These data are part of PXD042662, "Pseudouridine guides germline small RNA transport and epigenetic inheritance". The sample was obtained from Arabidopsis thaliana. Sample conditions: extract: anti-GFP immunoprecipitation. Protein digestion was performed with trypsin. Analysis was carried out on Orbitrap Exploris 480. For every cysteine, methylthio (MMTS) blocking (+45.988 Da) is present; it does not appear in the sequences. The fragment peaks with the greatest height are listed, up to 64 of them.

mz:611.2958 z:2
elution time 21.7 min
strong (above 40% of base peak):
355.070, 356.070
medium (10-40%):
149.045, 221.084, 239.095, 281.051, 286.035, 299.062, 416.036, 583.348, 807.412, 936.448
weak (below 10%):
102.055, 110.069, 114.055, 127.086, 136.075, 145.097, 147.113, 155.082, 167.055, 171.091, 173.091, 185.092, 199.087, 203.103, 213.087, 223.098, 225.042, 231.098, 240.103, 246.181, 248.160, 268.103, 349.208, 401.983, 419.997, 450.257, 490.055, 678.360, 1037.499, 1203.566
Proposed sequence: (ac)-AATEEEVTTTK
How sure: firm
Not ruled out: none found
PTMs: acetylation on the N-terminus
Molecular formula: C50H84N12O23
Precursor mass error: -0.1 ppm
Intensity explained: 17%
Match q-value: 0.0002
Residues whose order the peaks leave open: E6-V7
Ions assigned:
102.055 → immonium E
114.055 → b1
147.113 → y1
185.092 → b2
248.160 → y2
349.208 → y3
450.257 → y4
678.360 → y6
807.412 → y7
936.448 → y8
1037.499 → y9